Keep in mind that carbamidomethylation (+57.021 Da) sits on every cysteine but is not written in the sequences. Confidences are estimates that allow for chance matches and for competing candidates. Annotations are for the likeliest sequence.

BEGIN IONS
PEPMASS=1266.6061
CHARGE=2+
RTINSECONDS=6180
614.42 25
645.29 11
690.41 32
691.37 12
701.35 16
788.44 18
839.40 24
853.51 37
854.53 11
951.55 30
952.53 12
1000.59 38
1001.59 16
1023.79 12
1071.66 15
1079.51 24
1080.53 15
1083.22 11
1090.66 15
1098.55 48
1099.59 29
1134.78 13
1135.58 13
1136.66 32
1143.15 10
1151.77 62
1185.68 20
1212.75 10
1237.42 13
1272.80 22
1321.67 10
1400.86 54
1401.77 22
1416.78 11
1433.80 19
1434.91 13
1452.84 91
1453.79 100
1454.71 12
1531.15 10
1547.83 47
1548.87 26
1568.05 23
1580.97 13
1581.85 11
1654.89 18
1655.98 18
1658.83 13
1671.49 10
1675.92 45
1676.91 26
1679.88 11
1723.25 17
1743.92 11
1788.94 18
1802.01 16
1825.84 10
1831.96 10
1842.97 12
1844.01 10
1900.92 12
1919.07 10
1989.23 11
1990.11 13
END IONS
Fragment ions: 690.41 is y6+ | 691.37 is y6+ 13C | 839.40 is b8-H2O+ | 853.51 is y7+ | 854.53 is y7+ 13C | 1000.59 is y8+ | 1001.59 is y8+ 13C | 1071.66 is y9+ | 1151.77 is y20++ | 1185.68 is y10+ | 1272.80 is y11+ | 1400.86 is y12+ | 1401.77 is y12+ 13C | 1547.83 is y13+ | 1548.87 is y13+ 13C | 1658.83 is y14-NH3+ | 1675.92 is y14+ | 1676.91 is y14+ 13C | 1679.88 is b15+ | 1788.94 is y15+ | 1825.84 is b16-NH3+ | 1842.97 is b16+ | 1844.01 is b16+ 13C
Match: ETPESAEIQFQSNAFYGTMLLR
How sure: 99%
Formula: C112H170N28O37S
Calculated mass: 2531.2002 Da
Mass error: -1.0 ppm
Matched intensity: 42%
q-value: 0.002
Protein match: Phosphate acetyltransferase (pta, Q600E9)
Residues: 86-107
Organism: Mesomycoplasma hyopneumoniae
Observed mass: 2531.198 Da
Residues the ladder does not order: E1-T2, P3-E7, G17-R22

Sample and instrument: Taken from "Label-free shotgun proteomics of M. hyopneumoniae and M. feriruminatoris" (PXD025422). The study's record names Mesomycoplasma hyopneumoniae 232 and Mycoplasma feriruminatoris. Experimental condition: strain: 232; material: cells; medium: Hayflick medium without glucose with 0.5% sodium pyruvate; time: 48 h growth. Peptides were produced with trypsin as the protease. The fragmentation method was CID, and the measurements were made on LTQ Orbitrap Velos. Fragment m/z values are accurate only to about 0.5.